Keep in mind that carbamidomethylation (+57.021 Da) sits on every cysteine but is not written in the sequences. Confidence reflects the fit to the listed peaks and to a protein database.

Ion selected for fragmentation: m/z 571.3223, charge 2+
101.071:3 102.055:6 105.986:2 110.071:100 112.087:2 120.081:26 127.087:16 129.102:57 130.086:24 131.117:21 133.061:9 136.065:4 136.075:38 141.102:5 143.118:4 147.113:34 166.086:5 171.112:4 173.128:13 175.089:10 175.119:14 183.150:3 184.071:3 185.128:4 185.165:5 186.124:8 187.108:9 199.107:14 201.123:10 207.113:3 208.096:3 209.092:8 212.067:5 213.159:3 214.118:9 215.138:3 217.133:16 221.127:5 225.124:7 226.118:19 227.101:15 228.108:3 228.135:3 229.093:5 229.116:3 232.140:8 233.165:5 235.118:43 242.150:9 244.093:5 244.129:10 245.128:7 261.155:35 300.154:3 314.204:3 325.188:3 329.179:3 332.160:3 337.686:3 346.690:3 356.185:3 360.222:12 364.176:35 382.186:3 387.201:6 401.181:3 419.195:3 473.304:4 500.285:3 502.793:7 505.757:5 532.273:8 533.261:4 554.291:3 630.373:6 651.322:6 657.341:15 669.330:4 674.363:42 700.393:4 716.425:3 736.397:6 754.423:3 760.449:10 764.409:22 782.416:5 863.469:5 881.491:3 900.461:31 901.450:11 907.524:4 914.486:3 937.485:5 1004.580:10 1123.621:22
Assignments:
m/z 147.11: y1
m/z 261.16: y2
m/z 473.30: y4
m/z 760.45: y7
m/z 907.52: y8
m/z 1004.58: y9
m/z 502.79: y9^2
m/z 235.12: b2
m/z 382.19: b3
m/z 669.33: b6
m/z 881.49: b8
m/z 129.10: y1-H2O
m/z 130.09: y1-NH3
m/z 244.13: y2-NH3
m/z 364.18: b3-H2O
m/z 651.32: b6-H2O
m/z 863.47: b8-H2O
m/z 332.16: internal PFS
m/z 419.20: internal PFSS
m/z 532.27: internal PFSSL
m/z 110.07: imm(H)
m/z 120.08: imm(F)
Assignment: HPFSSLVINK
Certainty: low
Could also be: HPFSSLIVNK (low)
The order of two neighbouring residues is in doubt.
Precursor neutral mass: 1140.630 Da

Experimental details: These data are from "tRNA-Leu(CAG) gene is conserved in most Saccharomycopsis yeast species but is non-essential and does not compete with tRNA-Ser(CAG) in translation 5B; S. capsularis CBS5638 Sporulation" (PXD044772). Sample source (organism): Saccharomycopsis capsularis. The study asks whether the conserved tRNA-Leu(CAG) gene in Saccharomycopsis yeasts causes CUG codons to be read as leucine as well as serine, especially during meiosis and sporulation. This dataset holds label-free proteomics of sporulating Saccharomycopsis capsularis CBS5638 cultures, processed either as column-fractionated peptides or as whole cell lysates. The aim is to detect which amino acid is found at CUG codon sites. Conditions of this sample: strain: CBS5638; material: cells; treatment: sporulation; time: 24 days; medium: YM agar. Proteolysis: trypsin. For these measurements the instrument was Q Exactive. Fragments with a clear isotope pattern were recalculated as singly charged ions.